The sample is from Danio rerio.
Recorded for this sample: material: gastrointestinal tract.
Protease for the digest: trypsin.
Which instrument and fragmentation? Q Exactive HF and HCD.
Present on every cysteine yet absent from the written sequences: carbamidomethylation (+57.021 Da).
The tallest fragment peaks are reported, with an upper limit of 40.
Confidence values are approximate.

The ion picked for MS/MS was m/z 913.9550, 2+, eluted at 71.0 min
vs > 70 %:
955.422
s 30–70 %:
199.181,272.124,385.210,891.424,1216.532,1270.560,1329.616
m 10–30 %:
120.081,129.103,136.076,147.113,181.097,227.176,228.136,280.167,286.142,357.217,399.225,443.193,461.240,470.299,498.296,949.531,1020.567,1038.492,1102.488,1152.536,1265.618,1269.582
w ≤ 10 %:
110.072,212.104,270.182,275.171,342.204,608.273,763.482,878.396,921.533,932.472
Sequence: ILDGVLNFPSYM[Oxidation]GEGAK
Confidence: 99%
Alternative assignments: nothing close
Molecular formula: C82H127N19O26S; Monoisotopic mass: 1825.8920 Da; Precursor mass error: +1.9 ppm; Share of listed intensity explained: 75%; Cleavages seen: 11 of 16; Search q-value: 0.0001; Observed mass: 1825.895 Da; Stretches of unproven order: P9-Y11, G13-E14, G15-A16
Peaks accounted for: 955.422 y9+, 891.424 y9-CH4SO+, 385.210 internal LDGV, 1216.532 y11+, 199.181 a2+, 1329.616 y12+, 272.124 internal DGV, 1102.488 y10+, 470.299 a5+, 1265.618 y12-CH4SO+, 498.296 b5+, 1152.536 y11-CH4SO+, 120.081 imm(F), 227.176 b2+, 1038.492 y10-CH4SO+, 129.103 y1-H2O+, 136.076 imm(Y), 399.225 b4+, 147.113 y1+, 286.142 internal LDG, 228.136 internal LN, 461.240 y5+, 608.273 y6+, 270.182 internal GVL, 342.204 b3+, 275.171 y3+